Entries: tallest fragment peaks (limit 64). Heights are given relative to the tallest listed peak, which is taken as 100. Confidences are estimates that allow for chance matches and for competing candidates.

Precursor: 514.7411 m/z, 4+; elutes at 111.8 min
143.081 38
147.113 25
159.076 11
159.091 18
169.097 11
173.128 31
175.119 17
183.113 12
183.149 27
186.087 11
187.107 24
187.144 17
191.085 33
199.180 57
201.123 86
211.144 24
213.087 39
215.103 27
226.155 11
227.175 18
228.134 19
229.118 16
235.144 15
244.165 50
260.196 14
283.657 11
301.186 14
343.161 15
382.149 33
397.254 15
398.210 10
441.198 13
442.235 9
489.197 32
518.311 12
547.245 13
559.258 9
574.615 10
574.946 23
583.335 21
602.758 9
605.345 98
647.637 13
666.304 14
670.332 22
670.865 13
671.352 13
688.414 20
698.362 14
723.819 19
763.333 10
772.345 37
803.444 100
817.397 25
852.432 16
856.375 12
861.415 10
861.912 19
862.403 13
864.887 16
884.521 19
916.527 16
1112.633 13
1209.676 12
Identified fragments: 147.113 y1 +K; 260.196 y2 +L; 397.254 y3 +H; 583.335 y4 +W; 698.362 y5 +D; 398.210 y6++ +P; 852.432 y7 +G; 666.304 y11++; 723.819 y12++ +D; 772.345 y13++ +P; 864.887 y15++ +NA; 215.103 b2 +VD; 283.657 y4-NH3++; 763.333 y13-H2O++; 856.375 y15-NH3++; 187.107 a2; 343.161 int(DIN); 159.091 imm(W)
Best hit: VDINAPDVDVQGPDWHLK plus a calcium ion in place of two protons (+37.947 Da), site not determined
Est. probability: 90%

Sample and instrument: The study's record names Homo sapiens and Mus musculus. Proteolysis: trypsin. What were the spectra measured on? Q Exactive.